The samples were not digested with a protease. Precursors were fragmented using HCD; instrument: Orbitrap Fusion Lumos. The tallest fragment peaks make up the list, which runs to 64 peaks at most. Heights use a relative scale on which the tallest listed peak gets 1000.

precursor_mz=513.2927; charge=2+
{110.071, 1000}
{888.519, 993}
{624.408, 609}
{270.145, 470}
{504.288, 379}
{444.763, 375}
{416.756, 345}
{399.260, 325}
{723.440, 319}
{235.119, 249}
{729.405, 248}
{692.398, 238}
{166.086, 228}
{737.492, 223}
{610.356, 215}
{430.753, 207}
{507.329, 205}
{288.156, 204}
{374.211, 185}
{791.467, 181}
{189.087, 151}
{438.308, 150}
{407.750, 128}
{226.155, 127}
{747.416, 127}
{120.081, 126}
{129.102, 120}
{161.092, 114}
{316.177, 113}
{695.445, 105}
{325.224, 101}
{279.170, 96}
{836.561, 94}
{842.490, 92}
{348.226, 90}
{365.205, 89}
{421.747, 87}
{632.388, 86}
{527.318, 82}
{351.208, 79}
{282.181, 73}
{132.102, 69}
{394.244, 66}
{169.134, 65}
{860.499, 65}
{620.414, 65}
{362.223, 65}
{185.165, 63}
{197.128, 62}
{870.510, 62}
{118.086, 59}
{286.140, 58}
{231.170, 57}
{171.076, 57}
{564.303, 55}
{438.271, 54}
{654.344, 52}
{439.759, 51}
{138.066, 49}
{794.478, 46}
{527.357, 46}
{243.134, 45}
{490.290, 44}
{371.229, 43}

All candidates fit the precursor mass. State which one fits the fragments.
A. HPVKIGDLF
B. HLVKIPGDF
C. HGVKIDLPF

Select A (HPVKIGDLF). How many b and y ions match? 13 for A, 5 for B and 5 for C.

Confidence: confident, 99%
Ions assigned:
y1 +F: 166.086
y2 +L: 279.170
y5 +IGD: 564.303
y6 +K: 692.398
y7 +V: 791.467
y8 +P: 888.519
y8^2+: 444.763
b2 +HP: 235.119
b6: 632.388
b7 +D: 747.416
b7^2+: 374.211
b8 +L: 860.499
b8^2+: 430.753
y8-H2O: 870.510
b3-H2O: 316.177
b7-H2O: 729.405
b7-H2O^2+: 365.205
b8-H2O: 842.490
b8-H2O^2+: 421.747
parent-H2O^2+: 504.288
internal-PV-CO: 169.134
internal-PV: 197.128
internal-IGD: 286.140
internal-PVK: 325.224
internal-PVKI: 438.308
internal-PVKIGD: 610.356
immonium H: 110.071
immonium F: 120.081
Further peaks fit a co-eluting peptide: TSVLPKPALV, charge 2, m/z 512.82; its peaks: y1 118.086, b2 189.087, y2 231.170, b3 288.156, y4 399.260, y5 527.357, y6 624.408, b7 723.440, y7 737.492, b8 794.478, y8 836.561